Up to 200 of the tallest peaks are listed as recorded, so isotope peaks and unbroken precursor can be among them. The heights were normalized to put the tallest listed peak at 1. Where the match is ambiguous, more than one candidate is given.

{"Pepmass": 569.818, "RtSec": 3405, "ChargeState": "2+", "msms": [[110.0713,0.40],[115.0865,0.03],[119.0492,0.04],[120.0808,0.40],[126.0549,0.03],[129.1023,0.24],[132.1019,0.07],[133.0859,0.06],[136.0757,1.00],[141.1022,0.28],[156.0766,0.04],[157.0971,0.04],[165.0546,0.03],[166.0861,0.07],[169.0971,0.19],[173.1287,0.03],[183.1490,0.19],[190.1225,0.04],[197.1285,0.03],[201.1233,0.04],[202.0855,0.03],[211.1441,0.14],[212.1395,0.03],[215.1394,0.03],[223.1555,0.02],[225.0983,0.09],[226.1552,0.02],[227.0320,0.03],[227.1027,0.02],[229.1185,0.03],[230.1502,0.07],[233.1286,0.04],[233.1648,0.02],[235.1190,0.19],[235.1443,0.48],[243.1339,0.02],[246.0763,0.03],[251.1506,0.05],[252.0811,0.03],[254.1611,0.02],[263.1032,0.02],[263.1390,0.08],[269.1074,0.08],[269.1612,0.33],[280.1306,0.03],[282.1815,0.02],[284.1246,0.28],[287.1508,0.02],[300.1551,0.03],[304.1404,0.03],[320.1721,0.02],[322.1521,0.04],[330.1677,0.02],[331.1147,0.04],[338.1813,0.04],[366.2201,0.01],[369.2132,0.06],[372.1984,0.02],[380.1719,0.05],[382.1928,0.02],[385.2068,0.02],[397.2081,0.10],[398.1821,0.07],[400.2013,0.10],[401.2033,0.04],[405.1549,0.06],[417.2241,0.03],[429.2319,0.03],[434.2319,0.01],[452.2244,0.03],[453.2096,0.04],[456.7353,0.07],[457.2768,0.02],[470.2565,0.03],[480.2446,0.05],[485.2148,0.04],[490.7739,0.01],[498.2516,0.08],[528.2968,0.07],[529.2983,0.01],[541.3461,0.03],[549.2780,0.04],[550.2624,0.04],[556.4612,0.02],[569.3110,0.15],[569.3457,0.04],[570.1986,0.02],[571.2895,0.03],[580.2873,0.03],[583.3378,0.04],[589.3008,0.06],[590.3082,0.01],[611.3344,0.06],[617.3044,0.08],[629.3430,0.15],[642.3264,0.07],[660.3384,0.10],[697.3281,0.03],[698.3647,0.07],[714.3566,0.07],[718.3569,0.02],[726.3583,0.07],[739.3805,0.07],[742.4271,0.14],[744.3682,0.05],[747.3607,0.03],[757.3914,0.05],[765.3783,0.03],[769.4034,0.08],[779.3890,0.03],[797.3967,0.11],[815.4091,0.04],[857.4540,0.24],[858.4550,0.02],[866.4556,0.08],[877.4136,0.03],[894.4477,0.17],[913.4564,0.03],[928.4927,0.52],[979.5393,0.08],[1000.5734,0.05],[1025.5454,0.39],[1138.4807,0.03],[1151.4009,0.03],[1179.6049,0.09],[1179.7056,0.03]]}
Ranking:
  LPADLTKMHL [0.99]
Molecular formula: C51H87N13O14S
Explained intensity: 34%
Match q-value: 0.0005
Protein's organism: Homo sapiens
Residues the ladder does not order: none
Fragment assignments: 928.4927 (y8), 110.0713 (Imm-H), 1025.5454 (y9), 269.1612 (y2), 284.1246 (PAD internal), 857.4540 (y7), 183.1490 (a2), 629.3430 (y5), 211.1441 (b2), 742.4271 (y6), 400.2013 (y3), 397.2081 (b4), 498.2516 (TKMH internal), 132.1019 (y1), 528.2968 (y4), 611.3344 (b6), 369.2132 (a4), 251.1506 (y2-H2O), 401.2033 (ADLT internal), 300.1551 (ADL internal), 429.2319 (y7++), 858.4550 (y7 isotope), 382.1928 (y3-H2O), 330.1677 (DLT internal), 282.1815 (b3), 529.2983 (y4 isotope)

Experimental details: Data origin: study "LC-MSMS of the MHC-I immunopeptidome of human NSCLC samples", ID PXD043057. The sample under study is from Homo sapiens. Sample details: material: lung tumor tissue; clinical group: non-small cell lung carcinoma; extract: MHC class I immunoprecipitation (W6/32), eluted peptides. These peptides were analyzed without prior protease digestion. Acquired on orbitrap.